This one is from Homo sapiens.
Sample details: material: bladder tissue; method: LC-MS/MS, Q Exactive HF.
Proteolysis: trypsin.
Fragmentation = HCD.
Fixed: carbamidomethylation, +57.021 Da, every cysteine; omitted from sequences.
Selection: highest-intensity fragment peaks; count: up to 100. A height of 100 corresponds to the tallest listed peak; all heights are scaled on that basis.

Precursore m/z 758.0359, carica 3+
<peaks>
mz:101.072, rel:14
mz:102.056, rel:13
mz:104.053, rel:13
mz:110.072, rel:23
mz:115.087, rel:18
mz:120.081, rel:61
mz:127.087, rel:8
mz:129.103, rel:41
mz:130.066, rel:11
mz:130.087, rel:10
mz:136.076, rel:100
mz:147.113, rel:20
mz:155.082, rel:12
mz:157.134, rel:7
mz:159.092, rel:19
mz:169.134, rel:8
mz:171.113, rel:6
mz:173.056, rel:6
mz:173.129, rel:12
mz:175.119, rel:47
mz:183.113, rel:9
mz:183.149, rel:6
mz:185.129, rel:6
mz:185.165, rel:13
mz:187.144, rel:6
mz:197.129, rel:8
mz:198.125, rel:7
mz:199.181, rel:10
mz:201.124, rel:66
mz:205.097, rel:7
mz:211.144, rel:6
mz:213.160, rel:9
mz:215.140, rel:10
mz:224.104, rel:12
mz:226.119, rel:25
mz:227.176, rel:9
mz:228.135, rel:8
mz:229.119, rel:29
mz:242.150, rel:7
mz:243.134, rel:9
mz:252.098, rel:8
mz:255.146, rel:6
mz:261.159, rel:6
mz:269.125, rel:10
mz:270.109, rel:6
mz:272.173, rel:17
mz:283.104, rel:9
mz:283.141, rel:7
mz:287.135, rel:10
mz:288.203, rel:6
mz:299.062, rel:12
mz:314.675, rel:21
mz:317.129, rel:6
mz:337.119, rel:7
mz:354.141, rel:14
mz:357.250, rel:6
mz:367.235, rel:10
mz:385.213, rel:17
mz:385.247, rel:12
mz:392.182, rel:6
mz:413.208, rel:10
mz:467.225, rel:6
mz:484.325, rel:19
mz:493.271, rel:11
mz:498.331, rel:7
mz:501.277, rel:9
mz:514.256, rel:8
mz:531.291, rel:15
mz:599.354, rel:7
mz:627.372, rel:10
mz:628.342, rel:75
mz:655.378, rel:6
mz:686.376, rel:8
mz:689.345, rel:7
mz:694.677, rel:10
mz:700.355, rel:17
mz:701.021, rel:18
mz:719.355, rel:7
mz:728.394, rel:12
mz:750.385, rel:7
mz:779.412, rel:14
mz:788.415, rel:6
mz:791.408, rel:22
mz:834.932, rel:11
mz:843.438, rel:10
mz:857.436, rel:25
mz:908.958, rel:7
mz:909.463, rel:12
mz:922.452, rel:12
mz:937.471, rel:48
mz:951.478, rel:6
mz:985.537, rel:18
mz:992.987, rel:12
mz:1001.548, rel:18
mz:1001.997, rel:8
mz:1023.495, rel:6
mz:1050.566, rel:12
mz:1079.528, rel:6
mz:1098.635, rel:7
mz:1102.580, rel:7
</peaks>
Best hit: DGPQGMQWCLLKEEDVIPR with an M+1 precursor (0.90)
Mods: only the fixed ones
Calculated mass: 2270.0824 Da
Share of listed intensity explained: 27%
Bonds covered: 14 of 18
Organism: Homo sapiens
What each peak is: {"immonium Q": 101.072, "immonium E": 102.056, "immonium M": 104.053, "immonium W": 159.092, "b2": 173.056, "y1": 175.119, "b3-H2O": 252.098, "y2-NH3": 255.146, "b3": 270.109, "y2": 272.173, "internal GPQ": 283.141, "internal QGM": 317.129, "y4": 484.325, "y8^2+": 493.271, "y5": 599.354, "y11^2+": 686.376, "y17^3+": 700.355, "y6": 728.394, "y12^2+": 779.412, "y13-NH3^2+": 834.932, "y13^2+": 843.438, "y7": 857.436, "y14^2+": 908.958, "y14^2+ isotope": 909.463, "y15^2+": 937.471, "y8": 985.537, "y16-NH3^2+": 992.987}